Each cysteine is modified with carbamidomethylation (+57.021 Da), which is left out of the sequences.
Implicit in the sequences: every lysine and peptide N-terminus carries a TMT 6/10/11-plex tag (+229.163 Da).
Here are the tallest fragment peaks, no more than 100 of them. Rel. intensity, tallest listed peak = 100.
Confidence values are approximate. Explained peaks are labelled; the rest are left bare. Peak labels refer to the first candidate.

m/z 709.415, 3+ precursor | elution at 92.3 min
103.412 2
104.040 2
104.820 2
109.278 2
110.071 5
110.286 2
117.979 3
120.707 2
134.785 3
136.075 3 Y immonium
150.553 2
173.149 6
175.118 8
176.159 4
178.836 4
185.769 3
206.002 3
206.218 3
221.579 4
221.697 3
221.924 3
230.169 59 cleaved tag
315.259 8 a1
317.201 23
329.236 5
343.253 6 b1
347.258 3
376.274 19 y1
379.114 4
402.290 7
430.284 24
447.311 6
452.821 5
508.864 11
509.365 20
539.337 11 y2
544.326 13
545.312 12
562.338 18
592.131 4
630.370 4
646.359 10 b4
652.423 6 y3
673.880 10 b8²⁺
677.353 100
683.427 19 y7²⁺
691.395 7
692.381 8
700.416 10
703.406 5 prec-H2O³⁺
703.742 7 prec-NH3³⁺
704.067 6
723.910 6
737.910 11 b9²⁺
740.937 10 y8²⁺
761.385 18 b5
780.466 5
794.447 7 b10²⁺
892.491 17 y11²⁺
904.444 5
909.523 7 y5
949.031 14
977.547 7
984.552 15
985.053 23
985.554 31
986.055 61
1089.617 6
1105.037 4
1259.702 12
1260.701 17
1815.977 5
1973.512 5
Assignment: LTSDDVKEQIYK, confident
Intensity explained: 29% | Source protein: Small ribosomal subunit protein uS15 (RPS13, A0ABI7XQW3) | Residues: 28-39 | Protein's organism: Felis catus | Residues the ladder does not order: T2-D4, V6-K7

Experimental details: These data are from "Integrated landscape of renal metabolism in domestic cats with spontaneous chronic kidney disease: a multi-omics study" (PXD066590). Sample species: Felis catus. Conditions of this sample: material: kidney cortex. Enzymatic digestion was performed using trypsin. Note that the instrument was Orbitrap Fusion Lumos.